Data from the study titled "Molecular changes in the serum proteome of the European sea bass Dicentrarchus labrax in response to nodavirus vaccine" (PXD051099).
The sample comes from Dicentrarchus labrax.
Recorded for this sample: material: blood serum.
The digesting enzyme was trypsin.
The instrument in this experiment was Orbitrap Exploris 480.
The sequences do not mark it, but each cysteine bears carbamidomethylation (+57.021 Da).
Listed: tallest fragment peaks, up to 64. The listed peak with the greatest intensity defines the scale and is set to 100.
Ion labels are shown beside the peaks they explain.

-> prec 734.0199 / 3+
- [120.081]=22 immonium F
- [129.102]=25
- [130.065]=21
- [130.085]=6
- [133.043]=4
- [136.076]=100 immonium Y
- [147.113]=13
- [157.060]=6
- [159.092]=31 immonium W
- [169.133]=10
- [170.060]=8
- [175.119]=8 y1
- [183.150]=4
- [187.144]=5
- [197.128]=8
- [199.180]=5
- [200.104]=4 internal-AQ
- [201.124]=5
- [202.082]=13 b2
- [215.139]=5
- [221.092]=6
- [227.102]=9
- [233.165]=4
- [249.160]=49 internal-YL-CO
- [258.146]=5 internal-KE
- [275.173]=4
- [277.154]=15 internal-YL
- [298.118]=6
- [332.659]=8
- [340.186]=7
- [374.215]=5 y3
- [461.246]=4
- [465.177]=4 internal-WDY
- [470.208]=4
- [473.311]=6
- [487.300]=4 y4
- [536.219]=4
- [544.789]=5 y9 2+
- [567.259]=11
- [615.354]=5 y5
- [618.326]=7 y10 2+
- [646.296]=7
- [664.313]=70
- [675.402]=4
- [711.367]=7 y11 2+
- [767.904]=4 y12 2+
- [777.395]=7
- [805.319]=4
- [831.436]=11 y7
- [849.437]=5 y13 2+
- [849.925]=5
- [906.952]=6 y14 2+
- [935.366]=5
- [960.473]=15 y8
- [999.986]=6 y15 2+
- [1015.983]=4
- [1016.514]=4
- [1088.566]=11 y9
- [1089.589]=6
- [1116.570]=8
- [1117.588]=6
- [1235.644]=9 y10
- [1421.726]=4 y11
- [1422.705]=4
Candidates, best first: {"SNWDYLWFKESEQLAQR": 0.99}
Protein match: Ig-like domain-containing protein (LOC127363025, A0A8C4GG68); Organism: Dicentrarchus labrax; Observed mass: 2199.038 Da; Stretches of unproven order: S1-N2, S11-E12, A15-Q16